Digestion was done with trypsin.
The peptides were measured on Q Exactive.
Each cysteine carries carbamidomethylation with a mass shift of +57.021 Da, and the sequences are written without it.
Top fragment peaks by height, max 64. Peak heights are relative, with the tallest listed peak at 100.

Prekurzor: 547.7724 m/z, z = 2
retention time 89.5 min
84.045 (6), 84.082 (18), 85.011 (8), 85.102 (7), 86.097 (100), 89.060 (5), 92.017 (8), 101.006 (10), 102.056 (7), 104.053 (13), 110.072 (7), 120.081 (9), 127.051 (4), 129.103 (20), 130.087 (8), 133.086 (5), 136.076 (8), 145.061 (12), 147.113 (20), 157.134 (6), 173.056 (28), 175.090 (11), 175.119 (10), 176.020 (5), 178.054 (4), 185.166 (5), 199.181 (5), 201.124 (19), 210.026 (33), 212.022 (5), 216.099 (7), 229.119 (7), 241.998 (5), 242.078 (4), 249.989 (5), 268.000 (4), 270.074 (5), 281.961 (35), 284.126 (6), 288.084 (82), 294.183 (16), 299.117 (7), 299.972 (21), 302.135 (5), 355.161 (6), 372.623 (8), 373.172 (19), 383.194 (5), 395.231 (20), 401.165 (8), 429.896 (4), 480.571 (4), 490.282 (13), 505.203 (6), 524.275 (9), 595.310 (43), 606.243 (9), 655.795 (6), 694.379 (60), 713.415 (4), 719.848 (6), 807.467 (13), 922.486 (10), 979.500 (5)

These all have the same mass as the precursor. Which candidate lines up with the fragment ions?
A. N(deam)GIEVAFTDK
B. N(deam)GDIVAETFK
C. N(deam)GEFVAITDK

B

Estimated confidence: 98%
Fragment assignments: {"imm. E-H2O": 84.05, "imm. K-NH3": 84.08, "imm. L/I": 86.10, "imm. E": 102.06, "imm. F": 120.08, "y1-H2O+": 129.10, "y1-NH3+": 130.09, "a2+": 145.06, "y1+": 147.11, "b2+": 173.06, "internal DI-CO": 201.12, "internal DI": 229.12, "b3-H2O+": 270.07, "internal AET-H2O": 284.13, "b3+": 288.08, "y2+": 294.18, "internal AET": 302.14, "a4+": 373.17, "y3+": 395.23, "b4+": 401.17, "y4+": 524.28, "y5+": 595.31, "y6+": 694.38, "y7+": 807.47, "y8+": 922.49}